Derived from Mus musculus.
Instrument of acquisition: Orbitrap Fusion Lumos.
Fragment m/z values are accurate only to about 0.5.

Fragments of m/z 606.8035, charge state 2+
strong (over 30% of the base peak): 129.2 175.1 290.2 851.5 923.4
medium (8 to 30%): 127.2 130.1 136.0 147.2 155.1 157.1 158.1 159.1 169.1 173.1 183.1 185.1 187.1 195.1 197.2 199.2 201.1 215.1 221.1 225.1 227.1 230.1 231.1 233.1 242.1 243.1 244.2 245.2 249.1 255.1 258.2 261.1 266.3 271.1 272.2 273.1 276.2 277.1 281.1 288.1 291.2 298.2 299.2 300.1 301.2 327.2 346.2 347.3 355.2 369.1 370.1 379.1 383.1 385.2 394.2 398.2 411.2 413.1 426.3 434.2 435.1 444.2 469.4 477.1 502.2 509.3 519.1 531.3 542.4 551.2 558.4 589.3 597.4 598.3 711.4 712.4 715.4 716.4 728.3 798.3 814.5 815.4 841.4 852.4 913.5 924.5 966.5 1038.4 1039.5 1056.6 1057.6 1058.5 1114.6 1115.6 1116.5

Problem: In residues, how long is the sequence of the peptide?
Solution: The peptide has 9 residues.

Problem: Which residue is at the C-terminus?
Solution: It is arginine (R).

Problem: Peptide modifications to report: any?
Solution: Yes: phosphorylation on Y2.

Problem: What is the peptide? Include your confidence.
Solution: KY[+79.9663]PELVLDR
Confidence in the match: secure

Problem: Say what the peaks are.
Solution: 157.1: y1-H2O | 175.1: y1 | 290.2: y2 | 355.2: b2-NH3 | 469.4: b3 | 502.2: y4 | 711.4: b5 | 712.4: b5 M+1 | 841.4: y7 | 923.4: b7 | 924.5: b7 M+1 | 1038.4: b8 | 1039.5: b8 M+1

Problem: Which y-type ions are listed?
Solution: y1, y2, y4 and y7.